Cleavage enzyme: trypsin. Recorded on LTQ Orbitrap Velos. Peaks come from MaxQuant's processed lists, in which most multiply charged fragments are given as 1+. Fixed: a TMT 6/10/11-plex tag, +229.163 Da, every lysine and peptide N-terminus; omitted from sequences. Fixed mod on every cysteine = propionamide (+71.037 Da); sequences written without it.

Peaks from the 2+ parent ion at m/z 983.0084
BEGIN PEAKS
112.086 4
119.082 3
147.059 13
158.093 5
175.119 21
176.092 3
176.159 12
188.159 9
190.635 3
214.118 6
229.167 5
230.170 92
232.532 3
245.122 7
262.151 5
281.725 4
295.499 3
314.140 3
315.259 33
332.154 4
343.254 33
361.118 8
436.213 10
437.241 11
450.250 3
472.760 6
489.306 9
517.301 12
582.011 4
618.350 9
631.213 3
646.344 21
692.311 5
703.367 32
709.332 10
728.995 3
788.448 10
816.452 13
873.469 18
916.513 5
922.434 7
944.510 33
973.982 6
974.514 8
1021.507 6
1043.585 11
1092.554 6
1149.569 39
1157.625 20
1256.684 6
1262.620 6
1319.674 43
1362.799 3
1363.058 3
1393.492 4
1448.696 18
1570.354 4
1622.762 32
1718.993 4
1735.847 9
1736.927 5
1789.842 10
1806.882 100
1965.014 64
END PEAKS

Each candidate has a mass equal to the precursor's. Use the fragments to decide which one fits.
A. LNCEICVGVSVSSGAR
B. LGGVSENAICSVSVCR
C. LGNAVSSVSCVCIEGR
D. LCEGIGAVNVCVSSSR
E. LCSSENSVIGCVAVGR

Which one? D, LCEGIGAVNVCVSSSR.

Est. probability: 0.99
Peak identities: {"intact tag": 230.170, "prec": 1965.014, "y13": 1319.674, "y11": 1149.569, "b7": 944.510, "a1": 315.259, "b1": 343.254, "y15": 1622.762, "b4": 703.367, "y1": 175.119, "b3": 646.344, "b9": 1157.625, "y14": 1448.696, "b6": 873.469, "b5": 816.452, "b2": 517.301, "b8": 1043.585, "y6": 709.332, "y4": 436.213, "a3": 618.350, "a2": 489.306, "int(CEG)": 361.118, "y2-NH3": 245.122, "y8": 922.434, "int(VN)": 214.118, "b10": 1256.684, "y9": 1021.507, "y10": 1092.554, "y6-NH3": 692.311, "a7": 916.513, "y1-NH3": 158.093, "y2": 262.151, "R-NH3 immonium": 112.086, "y3-NH3": 332.154}